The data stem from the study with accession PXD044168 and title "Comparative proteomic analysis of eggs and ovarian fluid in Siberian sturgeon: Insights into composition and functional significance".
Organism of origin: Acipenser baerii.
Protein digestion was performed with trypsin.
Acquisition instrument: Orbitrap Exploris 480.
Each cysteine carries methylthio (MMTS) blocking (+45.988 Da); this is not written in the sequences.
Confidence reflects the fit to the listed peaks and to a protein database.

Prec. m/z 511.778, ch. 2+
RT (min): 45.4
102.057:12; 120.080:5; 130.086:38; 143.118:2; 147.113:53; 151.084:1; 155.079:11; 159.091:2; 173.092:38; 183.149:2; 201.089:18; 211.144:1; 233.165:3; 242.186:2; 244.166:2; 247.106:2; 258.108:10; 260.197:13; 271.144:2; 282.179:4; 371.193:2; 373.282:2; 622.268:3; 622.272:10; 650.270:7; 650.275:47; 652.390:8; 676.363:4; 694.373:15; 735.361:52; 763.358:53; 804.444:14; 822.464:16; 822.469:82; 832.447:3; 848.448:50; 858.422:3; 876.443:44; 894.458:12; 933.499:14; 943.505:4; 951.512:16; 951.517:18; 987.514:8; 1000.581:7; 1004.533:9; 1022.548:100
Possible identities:
* AEGLQEILK + a sodium ion in place of a proton (+21.982 Da) (site open) (0.90)
From protein: Vitellogenin (EOD39_12989, A0A662YPP2); Residues: 680-688; Measured neutral mass: 1021.541 Da
Peak assignments: 130.086 [y1-NH3], 147.113 [y1], 173.092 [a2], 201.089 [b2], 242.186 [y2-H2O], 258.108 [b3], 260.197 [y2], 371.193 [b4], 373.282 [y3], 650.275 [b6], 735.361 [a7], 763.358 [b7], 822.469 [y7], 848.448 [a8], 876.443 [b8], 933.499 [y8-H2O], 951.512 [y8], 1022.548 [p]